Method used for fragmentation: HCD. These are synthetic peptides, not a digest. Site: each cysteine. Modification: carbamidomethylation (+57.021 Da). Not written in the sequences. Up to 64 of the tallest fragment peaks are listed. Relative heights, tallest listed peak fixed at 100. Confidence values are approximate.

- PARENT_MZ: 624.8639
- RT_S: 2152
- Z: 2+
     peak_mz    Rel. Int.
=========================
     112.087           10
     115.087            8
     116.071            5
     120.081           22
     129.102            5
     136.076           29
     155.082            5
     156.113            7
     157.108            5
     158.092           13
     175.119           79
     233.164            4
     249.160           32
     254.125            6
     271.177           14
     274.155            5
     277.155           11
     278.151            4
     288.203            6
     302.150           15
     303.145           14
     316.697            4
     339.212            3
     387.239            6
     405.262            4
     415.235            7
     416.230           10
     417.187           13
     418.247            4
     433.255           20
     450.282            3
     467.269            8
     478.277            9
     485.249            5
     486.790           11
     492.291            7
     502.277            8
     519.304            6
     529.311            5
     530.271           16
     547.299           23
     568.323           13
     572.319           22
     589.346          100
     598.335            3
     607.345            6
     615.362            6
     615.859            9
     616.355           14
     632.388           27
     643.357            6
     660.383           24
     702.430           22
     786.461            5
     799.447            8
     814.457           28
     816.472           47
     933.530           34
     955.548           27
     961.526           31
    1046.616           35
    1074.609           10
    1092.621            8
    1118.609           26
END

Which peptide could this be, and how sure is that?
IYRNIPGFLR
Estimated confidence: 0.99

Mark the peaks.
y5 = 589.346, y1 = 175.119, y7 = 816.472, a9 = 1046.616, a8 = 933.530, a2 = 249.160, b8 = 961.526, Y immonium = 136.076, b7 = 814.457, y8-NH3 = 955.548, a5 = 632.388, y9-NH3 = 1118.609, b5 = 660.383, b4 = 547.299, y5-NH3 = 572.319, F immonium = 120.081, y6 = 702.430, b3 = 433.255, b4-NH3 = 530.271, int PGF = 302.150, y2-NH3 = 271.177, parent-NH3^2 = 616.355, y9^2 = 568.323, y1-NH3 = 158.092, b2 = 277.155, y8^2 = 486.790, R-NH3 immonium = 112.087, b3-NH3 = 416.230, b9 = 1074.609, y8-NH3^2 = 478.277, parent-H2O^2 = 615.859, y7-NH3 = 799.447, int IPGF = 415.235, y4 = 492.291, b5-NH3 = 643.357, a4 = 519.304, y2 = 288.203, y1-H2O = 157.108, int PG = 155.082, a7 = 786.461, y3-NH3 = 418.247, a3 = 405.262

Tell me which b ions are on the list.
b2, b3, b4, b5, b7, b8 and b9.